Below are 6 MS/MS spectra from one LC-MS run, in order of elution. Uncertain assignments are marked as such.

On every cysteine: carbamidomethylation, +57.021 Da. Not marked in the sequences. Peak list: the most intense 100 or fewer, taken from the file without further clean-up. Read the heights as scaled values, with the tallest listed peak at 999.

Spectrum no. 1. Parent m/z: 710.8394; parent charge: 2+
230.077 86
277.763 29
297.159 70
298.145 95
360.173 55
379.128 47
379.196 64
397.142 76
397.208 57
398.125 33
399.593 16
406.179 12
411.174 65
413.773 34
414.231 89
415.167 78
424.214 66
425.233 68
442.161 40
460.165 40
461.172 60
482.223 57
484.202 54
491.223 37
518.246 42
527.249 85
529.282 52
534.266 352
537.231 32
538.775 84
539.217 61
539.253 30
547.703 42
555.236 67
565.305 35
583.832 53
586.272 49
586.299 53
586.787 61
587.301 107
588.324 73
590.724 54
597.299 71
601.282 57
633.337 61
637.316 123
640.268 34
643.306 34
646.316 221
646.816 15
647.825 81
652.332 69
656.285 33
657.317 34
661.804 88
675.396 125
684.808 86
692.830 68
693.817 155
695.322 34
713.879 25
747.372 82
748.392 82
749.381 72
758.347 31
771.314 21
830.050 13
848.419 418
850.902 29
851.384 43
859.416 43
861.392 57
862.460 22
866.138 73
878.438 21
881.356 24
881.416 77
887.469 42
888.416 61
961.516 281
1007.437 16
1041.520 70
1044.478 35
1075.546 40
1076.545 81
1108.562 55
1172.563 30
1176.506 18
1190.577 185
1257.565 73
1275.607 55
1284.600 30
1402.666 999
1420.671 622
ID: ETNN[Deamidated]LTNVHSYK
Assignment confidence: 0.80
Other candidates: ETN[Deamidated]NLTNVHSYK, 0.20
The site of the modification is ambiguous.
Taxon: Arabidopsis thaliana
Neutral mass: 1419.664 Da
Assigned peaks for the first candidate: y3-H2O = 379.196; y3 = 397.208; b4-H2O = 442.161; b4 = 460.165; y4 = 534.266; y9^2 = 538.775; b5-H2O = 555.236; y10-H2O^2 = 586.787; y5 = 633.337; y11-H2O^2 = 637.316; y11^2 = 646.316; y11^2+i = 646.816; b6-H2O = 656.285; y6 = 747.372; b7-NH3 = 771.314; y7 = 848.419; y8 = 961.516; b9-NH3 = 1007.437; y9 = 1076.545; y10-H2O = 1172.563; y10 = 1190.577; precursor = 1420.671

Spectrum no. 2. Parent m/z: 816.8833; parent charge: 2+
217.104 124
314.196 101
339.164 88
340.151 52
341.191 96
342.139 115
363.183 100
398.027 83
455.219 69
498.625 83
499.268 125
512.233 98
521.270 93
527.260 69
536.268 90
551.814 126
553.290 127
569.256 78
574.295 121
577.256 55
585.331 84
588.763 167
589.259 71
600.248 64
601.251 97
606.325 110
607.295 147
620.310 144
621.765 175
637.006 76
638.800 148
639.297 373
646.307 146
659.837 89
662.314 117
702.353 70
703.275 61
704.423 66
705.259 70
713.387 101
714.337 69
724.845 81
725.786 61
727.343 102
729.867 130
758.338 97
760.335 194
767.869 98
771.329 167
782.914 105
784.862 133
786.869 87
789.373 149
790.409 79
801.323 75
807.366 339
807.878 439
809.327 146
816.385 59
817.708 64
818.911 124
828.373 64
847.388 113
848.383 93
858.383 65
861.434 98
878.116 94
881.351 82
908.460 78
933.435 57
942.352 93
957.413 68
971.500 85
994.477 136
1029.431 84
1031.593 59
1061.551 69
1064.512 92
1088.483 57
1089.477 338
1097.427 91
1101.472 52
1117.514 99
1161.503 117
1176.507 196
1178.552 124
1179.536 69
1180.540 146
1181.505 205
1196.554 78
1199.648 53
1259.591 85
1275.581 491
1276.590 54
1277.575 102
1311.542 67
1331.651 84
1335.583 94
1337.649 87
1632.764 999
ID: unknown
Neutral mass: 1631.752 Da

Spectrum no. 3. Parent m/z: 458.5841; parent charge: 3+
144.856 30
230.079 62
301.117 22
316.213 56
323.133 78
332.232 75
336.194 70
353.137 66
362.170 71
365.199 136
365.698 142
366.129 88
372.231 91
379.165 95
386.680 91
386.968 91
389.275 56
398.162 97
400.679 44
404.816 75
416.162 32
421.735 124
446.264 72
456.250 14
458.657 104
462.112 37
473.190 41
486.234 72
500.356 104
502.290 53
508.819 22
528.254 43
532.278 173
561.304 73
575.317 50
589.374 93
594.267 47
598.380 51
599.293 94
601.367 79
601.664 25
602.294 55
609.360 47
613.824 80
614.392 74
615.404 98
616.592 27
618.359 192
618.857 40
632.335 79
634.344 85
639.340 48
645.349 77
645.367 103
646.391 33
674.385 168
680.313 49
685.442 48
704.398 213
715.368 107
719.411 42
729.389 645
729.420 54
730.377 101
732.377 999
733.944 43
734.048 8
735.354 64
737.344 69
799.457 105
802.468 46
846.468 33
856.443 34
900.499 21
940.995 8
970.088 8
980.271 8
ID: FVDIGIPAN[Deamidated]NKGK
Assignment confidence: 0.65
Other candidates: FVDIGIPANN[Deamidated]KGK, 0.20; anything else, 0.15
The site of the modification is ambiguous.
Neutral mass: 1372.730 Da
Assigned peaks for the first candidate: int AN[Deamidated]N = 301.117; y3 = 332.232; b3 = 362.170; y7^2 = 365.199; y8^2 = 421.735; y4 = 446.264; b5 = 532.278; y5 = 561.304; y6 = 632.335; b6 = 645.367; y7 = 729.389

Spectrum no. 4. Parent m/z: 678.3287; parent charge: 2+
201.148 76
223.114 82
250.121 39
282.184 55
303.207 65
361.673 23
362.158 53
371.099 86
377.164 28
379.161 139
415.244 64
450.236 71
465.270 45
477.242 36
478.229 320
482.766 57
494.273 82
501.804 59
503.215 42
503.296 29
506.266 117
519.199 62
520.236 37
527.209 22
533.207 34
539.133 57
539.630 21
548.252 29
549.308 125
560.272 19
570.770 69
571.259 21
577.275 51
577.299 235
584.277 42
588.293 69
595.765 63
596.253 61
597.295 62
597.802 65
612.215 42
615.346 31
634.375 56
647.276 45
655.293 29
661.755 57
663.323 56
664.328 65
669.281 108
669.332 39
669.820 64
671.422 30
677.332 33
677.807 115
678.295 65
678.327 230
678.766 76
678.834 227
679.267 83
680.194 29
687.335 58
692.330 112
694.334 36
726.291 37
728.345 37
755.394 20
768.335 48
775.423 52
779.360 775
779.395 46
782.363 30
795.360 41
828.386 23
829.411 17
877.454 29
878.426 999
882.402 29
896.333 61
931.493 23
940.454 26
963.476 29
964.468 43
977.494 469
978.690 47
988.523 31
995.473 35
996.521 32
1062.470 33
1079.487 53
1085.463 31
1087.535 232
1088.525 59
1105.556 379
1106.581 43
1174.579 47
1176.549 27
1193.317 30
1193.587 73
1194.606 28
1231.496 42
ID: YSQVVSN[Deamidated]ALDMK
Assignment confidence: 0.98
Chemical formula: C58H94N14O21S
Neutral mass: 1354.643 Da
Assigned peaks: b3 = 379.161; a4 = 450.236; b4 = 478.229; y4 = 506.266; b5-NH3 = 560.272; b5 = 577.299; y11-NH3^2 = 588.293; b6 = 664.328; precursor-H2O^2 = 669.332; precursor-NH3^2 = 669.820; precursor^2 = 678.327; precursor^2+i = 678.834; y6 = 692.330; b7 = 779.360; y8 = 878.426; b9 = 963.476; y9 = 977.494; y10-H2O = 1087.535; y10-NH3 = 1088.525; y10 = 1105.556; y11-H2O = 1174.579

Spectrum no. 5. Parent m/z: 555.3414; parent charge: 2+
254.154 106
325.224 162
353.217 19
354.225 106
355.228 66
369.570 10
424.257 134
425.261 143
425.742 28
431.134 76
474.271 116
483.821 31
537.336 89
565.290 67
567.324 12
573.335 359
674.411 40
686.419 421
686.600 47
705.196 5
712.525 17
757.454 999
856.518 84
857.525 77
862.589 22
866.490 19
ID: [Delta:H(2)C(2)]-GGLVALVEGLR
Assignment confidence: 0.80
Other candidates: anything else, 0.20
Neutral mass: 1108.668 Da
Assigned peaks: b3 = 254.154; a4 = 325.224; b4 = 353.217; b5 = 424.257; y4 = 474.271; b6 = 537.336; y5 = 573.335; y6 = 686.419; y7 = 757.454; y8 = 856.518; y8+i = 857.525

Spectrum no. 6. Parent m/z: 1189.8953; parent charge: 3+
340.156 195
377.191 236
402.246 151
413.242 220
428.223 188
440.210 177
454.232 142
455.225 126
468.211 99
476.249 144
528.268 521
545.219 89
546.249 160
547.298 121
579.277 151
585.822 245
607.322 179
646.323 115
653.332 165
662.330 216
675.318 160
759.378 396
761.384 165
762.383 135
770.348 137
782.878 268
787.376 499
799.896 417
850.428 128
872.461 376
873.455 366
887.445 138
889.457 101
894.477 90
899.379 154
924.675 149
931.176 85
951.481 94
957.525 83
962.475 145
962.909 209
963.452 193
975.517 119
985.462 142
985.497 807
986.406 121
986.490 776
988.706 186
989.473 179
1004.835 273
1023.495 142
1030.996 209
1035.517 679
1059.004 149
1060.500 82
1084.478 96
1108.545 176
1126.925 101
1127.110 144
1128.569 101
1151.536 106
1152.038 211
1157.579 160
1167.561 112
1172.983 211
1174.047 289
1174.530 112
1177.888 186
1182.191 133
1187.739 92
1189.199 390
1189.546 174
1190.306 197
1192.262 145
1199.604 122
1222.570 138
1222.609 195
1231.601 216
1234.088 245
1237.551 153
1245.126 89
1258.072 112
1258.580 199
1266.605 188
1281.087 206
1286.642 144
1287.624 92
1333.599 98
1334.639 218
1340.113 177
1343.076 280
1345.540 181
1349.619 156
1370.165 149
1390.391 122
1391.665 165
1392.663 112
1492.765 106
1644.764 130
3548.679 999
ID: TPEVTCVVVDVSQDDPEVQ[Deamidated]FTWYINNEQVR
Assignment confidence: 0.55
Other candidates: TPEVTCVVVDVSQDDPEVQFTWYINNEQVR picked at isotope +1, 0.05; anything else, 0.40
Neutral mass: 3566.664 Da
Assigned peaks for the first candidate: y3 = 402.246; int VVVD = 413.242; y7-NH3^2 = 428.223; b5 = 528.268; y6 = 759.378; b7 = 787.376; y12^2 = 799.896; y7 = 872.461; y15^2 = 962.475; b9 = 985.497; y8 = 1035.517; b11 = 1199.604; b12 = 1286.642; b15 = 1644.764

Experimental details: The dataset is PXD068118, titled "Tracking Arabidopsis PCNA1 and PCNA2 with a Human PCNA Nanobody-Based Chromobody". Sample organism: Arabidopsis thaliana. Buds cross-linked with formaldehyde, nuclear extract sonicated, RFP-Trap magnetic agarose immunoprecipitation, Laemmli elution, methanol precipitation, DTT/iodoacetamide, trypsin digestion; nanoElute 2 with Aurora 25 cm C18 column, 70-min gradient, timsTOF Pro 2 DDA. Conditions of this sample: material: flower buds; genotype: pPCNA1-PCNA1-TagRFP expressing; treatment: pull-down with RFP-Trap; extract: formaldehyde cross-linked RFP-Trap immunoprecipitate. The protease used was trypsin. The spectra were recorded on timsTOF Pro 2.